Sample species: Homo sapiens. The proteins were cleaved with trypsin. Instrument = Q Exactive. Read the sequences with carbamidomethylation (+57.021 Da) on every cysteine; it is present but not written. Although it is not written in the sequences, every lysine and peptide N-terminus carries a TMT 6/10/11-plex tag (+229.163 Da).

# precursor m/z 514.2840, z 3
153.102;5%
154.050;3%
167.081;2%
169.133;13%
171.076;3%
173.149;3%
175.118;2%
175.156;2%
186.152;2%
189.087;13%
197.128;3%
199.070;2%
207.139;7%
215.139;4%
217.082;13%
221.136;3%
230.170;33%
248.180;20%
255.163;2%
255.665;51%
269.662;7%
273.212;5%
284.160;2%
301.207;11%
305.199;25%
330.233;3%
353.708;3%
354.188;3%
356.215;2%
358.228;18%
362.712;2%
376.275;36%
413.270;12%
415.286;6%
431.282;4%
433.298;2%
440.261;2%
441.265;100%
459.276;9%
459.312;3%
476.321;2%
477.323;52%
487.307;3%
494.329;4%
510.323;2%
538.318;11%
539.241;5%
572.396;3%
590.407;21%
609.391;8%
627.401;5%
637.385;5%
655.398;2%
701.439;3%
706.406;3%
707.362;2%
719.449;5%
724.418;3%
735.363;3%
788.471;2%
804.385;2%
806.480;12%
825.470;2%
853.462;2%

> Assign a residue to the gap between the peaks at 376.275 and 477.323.
Observed 101.048, residue mass 101.048, matched to threonine (T).

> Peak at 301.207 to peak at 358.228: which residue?
The peaks are 57.021 apart, matching glycine (G) with residue mass 57.021.

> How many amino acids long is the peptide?
10 residues long.

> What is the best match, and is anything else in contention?
- AGT[Phospho]PVSELTK (confident, 99%)

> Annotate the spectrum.
PV-CO internal (169.133) | SE-CO internal (189.087) | PV internal (197.128) | SE-H2O internal (199.070) | LT internal (215.139) | SE internal (217.082) | whole tag (230.170) | a1 (273.212) | PVS internal (284.160) | b1 (301.207) | a2 (330.233) | b2 (358.228) | y1 (376.275) | b3-H3PO4 (441.265) | y2-H2O (459.312) | y2 (477.323) | b4-H3PO4 (538.318) | b3 (539.241) | y3-H2O (572.396) | y3 (590.407) | b5-H3PO4 (637.385) | y4-H2O (701.439) | y4 (719.449) | b6-H3PO4 (724.418) | b5 (735.363) | y5-H2O (788.471) | b6-H2O (804.385) | y5 (806.480) | b7-H3PO4 (853.462)

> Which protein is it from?
NEDD4-binding protein 1 (N4BP1, O75113), residues 240 to 249.